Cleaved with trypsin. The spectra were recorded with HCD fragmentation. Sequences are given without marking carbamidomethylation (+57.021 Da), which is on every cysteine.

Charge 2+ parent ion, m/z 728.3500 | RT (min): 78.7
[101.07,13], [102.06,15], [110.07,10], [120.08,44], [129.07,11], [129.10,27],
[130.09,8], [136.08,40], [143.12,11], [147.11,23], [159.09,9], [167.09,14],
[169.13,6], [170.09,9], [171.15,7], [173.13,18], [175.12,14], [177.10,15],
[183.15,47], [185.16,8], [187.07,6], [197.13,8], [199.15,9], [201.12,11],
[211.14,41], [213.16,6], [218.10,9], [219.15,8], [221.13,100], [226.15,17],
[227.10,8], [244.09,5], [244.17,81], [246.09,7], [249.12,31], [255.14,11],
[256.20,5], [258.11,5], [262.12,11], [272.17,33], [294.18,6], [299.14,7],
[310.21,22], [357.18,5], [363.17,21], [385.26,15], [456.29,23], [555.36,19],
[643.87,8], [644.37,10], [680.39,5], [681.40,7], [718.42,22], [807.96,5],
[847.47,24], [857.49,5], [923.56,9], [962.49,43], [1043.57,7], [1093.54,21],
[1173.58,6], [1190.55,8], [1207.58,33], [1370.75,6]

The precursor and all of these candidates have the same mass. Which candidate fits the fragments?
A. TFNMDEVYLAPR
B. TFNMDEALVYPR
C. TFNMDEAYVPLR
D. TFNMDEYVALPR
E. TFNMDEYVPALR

The peptide is TFNMDEYVALPR (D). b and y ions that find a matching peak: 10 for A, 9 for B, 9 for C, 12 for D and 10 for E.

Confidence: 99%
Interpreted peaks:
175.12 y1
272.17 y2
385.26 y3
456.29 y4
555.36 y5
718.42 y6
847.47 y7
962.49 y8
1093.54 y9
1207.58 y10
249.12 b2
363.17 b3
255.14 y2-NH3
1190.55 y10-NH3
221.13 a2
183.15 internal LP-CO
211.14 internal LP
218.10 internal NM-CO
246.09 internal NM
262.12 internal FN
102.06 imm(E)
120.08 imm(F)
136.08 imm(Y)